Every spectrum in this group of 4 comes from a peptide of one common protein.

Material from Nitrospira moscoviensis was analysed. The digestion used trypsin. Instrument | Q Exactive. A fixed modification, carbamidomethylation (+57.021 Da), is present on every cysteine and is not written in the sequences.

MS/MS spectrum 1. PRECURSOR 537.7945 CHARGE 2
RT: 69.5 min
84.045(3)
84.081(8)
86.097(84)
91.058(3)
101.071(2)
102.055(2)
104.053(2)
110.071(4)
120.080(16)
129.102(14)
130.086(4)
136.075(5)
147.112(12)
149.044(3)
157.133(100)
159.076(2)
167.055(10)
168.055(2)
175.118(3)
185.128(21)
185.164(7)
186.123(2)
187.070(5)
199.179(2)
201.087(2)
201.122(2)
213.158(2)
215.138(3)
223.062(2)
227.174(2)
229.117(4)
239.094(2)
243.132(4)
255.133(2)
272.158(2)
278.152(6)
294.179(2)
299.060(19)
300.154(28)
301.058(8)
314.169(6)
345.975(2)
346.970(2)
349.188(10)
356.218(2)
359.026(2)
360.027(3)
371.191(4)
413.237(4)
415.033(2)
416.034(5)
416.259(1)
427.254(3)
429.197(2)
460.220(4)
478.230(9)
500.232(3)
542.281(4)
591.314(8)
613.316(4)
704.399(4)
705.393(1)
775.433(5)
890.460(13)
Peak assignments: 147.112 [y1 +K], 278.152 [y2 +M], 349.188 [y3 +A], 478.230 [y4 +E], 591.314 [y5 +I], 704.399 [y6 +L], 775.433 [y7 +A], 890.460 [y8 +D], 185.128 [b2 +AI], 300.154 [b3 +D], 371.191 [b4 +A], 129.102 [y1-H2O], 130.086 [y1-NH3], 460.220 [y4-H2O], 157.133 [a2], 272.158 [a3], 159.076 [internal-DA-CO], 187.070 [internal-DA], 199.179 [internal-LI-CO], 201.087 [internal-EA], 201.122 [internal-ID-CO], 215.138 [internal-IE-CO], 227.174 [internal-LI], 229.117 [internal-ID], 243.132 [internal-IE], 314.169 [internal-IEA], 356.218 [internal-LIE], 413.237 [internal-IDAL], 427.254 [internal-ALIE], 84.045 [immonium E-H2O], 84.081 [immonium K-NH3], 86.097 [immonium L/I], 102.055 [immonium E], 104.053 [immonium M]
Interpretation: AIDALIEAMK
Chance of being right: 0.99

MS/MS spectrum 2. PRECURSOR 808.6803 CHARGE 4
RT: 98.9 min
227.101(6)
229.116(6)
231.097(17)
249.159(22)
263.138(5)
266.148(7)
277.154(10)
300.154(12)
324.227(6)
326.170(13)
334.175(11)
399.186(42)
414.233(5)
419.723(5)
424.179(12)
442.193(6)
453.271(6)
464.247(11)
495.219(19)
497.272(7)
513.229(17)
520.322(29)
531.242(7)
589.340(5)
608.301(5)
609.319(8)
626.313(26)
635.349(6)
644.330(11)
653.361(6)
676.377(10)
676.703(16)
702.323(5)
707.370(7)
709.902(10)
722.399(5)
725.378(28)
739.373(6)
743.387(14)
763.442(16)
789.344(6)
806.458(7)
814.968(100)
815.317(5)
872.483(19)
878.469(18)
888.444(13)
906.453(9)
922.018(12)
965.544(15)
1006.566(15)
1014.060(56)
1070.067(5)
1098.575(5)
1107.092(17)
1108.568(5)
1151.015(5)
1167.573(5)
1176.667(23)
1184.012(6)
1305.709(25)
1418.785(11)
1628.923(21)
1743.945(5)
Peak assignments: 520.322 [y4], 635.349 [y5 +D], 763.442 [y6 +K], 878.469 [y7 +D], 1006.566 [y8 +K], 1176.667 [y10 +GL], 1305.709 [y11 +E], 653.361 [y11++], 1418.785 [y12 +I], 709.902 [y12++], 1628.923 [y14 +PL], 814.968 [y14++], 1743.945 [y15 +D], 872.483 [y15++], 922.018 [y16++ +V], 965.544 [y17++ +S], 1014.060 [y18++ +P], 676.377 [y18+++], 1107.092 [y20++ +GE], 231.097 [b2 +ET], 531.242 [b6], 644.330 [b7 +L], 743.387 [b8 +V], 906.453 [b9 +Y], 806.458 [y14-NH3++], 1070.067 [y19-NH3++], 1098.575 [y20-NH3++], 442.193 [b5-H2O], 513.229 [b6-H2O], 626.313 [b7-H2O], 725.378 [b8-H2O], 888.444 [b9-H2O], 227.101 [internal-EP], 249.159 [internal-YI-CO], 263.138 [internal-VY], 277.154 [internal-YI], 300.154 [internal-IGE], 324.227 [internal-PLI], 326.170 [internal-DPL], 334.175 [internal-YIG], 399.186 [internal-PSVD], 414.233 [internal-GLKD], 453.271 [internal-PLIE], 609.319 [internal-PSVDPL]
Interpretation: ETAGTALVYIGEPSVDPLIEGLKDKDFVVR
Chance of being right: 0.99

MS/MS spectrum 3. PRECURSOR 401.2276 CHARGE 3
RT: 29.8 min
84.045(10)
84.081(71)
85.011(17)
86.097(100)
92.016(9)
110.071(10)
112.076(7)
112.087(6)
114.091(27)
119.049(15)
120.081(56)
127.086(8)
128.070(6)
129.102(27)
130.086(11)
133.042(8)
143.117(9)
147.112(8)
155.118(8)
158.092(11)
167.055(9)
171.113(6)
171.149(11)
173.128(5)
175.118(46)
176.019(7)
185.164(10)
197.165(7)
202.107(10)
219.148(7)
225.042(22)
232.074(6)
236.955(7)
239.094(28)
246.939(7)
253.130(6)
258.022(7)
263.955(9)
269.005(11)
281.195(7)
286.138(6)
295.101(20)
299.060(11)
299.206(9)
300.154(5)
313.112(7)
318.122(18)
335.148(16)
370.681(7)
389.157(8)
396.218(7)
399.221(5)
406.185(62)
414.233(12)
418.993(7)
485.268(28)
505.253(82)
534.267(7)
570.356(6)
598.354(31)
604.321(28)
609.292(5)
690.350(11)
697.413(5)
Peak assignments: 175.118 [y1 +R], 335.148 [y2 +C], 406.185 [y3 +A], 505.253 [y4 +V], 253.130 [y4++], 604.321 [y5 +V], 299.206 [b3 +KAV], 414.233 [b4 +D], 485.268 [b5 +A], 598.354 [b6 +L], 158.092 [y1-NH3], 318.122 [y2-NH3], 389.157 [y3-NH3], 281.195 [b3-H2O], 396.218 [b4-H2O], 570.356 [a6], 143.117 [internal-AV-CO], 171.113 [internal-AV], 232.074 [internal-AC], 286.138 [internal-AVD], 300.154 [internal-DAL], 399.221 [internal-VDAL], 84.081 [immonium K-NH3], 86.097 [immonium L/I], 112.087 [immonium R-NH3], 133.042 [immonium C(cam)]
Interpretation: KAVDALVVACR
Chance of being right: 0.99

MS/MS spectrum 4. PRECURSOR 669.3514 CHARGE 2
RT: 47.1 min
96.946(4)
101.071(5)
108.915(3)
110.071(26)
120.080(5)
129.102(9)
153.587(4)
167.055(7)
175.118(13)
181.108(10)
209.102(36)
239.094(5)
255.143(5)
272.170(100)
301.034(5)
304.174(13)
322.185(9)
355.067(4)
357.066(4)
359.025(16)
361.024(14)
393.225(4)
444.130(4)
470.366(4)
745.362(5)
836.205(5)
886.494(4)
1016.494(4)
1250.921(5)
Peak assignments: 175.118 [y1 +R], 272.170 [y2 +P], 745.362 [y7], 209.102 [b2 +HA], 322.185 [b3 +I], 393.225 [b4 +A], 255.143 [y2-NH3], 304.174 [b3-H2O], 181.108 [a2], 110.071 [immonium H]
Interpretation: HAIASLGMIGDPR
Chance of being right: 0.99

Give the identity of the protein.
HEAT repeat domain-containing protein (NITMOv2_4500, A0A0K2GJ22).

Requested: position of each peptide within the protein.
KAVDALVVACR (126-136), ETAGTALVYIGEPSVDPLIEGLKDKDFVVR (175-204), AIDALIEAMK (261-270), HAIASLGMIGDPR (277-289).

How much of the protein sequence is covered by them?
64 of 454 amino acid residues (14%).